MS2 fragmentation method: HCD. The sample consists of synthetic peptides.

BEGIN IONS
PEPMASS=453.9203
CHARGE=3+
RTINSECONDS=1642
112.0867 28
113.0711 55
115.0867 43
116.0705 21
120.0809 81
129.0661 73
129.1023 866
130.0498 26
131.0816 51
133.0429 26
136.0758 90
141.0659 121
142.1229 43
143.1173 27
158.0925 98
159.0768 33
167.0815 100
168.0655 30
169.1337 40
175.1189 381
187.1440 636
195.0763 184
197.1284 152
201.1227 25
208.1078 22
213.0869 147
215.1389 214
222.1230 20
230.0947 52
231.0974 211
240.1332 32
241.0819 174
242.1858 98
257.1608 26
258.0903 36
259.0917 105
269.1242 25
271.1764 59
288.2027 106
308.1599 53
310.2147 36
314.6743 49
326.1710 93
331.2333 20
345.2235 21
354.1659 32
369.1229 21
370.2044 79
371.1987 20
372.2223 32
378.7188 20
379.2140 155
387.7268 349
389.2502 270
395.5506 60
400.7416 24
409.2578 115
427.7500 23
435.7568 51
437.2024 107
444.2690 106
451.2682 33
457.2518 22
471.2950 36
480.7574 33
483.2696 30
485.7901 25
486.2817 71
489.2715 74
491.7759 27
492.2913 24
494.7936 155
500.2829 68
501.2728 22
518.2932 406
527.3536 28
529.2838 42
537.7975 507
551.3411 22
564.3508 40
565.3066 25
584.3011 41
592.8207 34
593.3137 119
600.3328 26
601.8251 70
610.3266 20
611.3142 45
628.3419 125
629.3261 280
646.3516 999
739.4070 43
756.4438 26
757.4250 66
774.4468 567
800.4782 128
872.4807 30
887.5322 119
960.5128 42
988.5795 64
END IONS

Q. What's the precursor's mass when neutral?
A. Computed: 1358.739 Da. Method: (m/z − 1.00728) × 3.

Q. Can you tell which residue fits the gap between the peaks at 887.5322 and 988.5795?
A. Gap of 101.0473 observed, consistent with residue mass 101.0477 for threonine (T).

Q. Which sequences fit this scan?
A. EEITLKQETLR
ID confidence: confident

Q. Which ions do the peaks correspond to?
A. {"175.1189": "y1", "288.2027": "y2", "389.2502": "y3", "518.2932": "y4", "646.3516": "y5", "774.4468": "y6", "387.7268": "y6++", "887.5322": "y7", "444.2690": "y7++", "988.5795": "y8", "494.7936": "y8++", "259.0917": "b2", "158.0925": "y1-NH3", "271.1764": "y2-NH3", "372.2223": "y3-NH3", "500.2829": "y4-H2O", "628.3419": "y5-H2O", "629.3261": "y5-NH3", "314.6743": "y5-H2O++", "757.4250": "y6-NH3", "378.7188": "y6-H2O++", "379.2140": "y6-NH3++", "435.7568": "y7-NH3++", "485.7901": "y8-H2O++", "486.2817": "y8-NH3++", "241.0819": "b2-H2O", "354.1659": "b3-H2O", "231.0974": "a2", "187.1440": "int(IT-CO)", "197.1284": "int(IT-H2O)", "215.1389": "int(IT)", "242.1858": "int(LK)", "257.1608": "int(KQ)", "471.2950": "int(TLKQ)", "112.0867": "R-NH3 immonium"}

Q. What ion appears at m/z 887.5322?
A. That's y7 at m/z 887.5322, in other words the last 7 residues (LKQETLR), charge 1+.